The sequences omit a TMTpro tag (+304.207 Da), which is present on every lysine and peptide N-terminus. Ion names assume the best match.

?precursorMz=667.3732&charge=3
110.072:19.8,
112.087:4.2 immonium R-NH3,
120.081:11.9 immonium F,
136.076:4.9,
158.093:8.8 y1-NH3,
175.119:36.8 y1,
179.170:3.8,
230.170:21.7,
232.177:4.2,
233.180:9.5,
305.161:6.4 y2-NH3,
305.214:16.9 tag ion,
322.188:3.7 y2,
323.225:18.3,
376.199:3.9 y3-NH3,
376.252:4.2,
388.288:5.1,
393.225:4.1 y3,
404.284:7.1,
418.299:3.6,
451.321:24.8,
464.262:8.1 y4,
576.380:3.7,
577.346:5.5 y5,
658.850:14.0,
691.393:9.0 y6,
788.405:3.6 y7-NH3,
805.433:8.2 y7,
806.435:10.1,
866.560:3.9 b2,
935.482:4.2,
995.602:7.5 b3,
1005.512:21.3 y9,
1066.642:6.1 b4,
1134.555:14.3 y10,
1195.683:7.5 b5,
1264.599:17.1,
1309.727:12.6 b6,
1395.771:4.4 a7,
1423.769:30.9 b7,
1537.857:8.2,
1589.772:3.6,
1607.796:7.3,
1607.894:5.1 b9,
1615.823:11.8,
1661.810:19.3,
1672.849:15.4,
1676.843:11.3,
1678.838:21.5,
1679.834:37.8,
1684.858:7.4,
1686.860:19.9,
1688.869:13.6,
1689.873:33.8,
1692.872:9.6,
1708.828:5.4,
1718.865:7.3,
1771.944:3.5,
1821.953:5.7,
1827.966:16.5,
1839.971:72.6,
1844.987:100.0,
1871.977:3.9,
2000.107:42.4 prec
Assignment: KEEAENNLAAFR, 0.99
PTMs: only the fixed ones; Calculated monoisotopic mass: 1999.0984 Da; Mass error: -0.3 ppm; Cleavages seen: 10 of 11; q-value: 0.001; From protein: Desmin (DES, P17661); Organism: Homo sapiens; Termini: one end was not made by the enzyme

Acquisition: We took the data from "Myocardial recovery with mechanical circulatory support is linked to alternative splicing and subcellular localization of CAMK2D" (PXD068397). The analysed material came from Homo sapiens. The peptides come from proteins digested with trypsin. These spectra were measured on Q Exactive HF-X. Peaks come from MaxQuant's processed lists, in which most multiply charged fragments are given as 1+.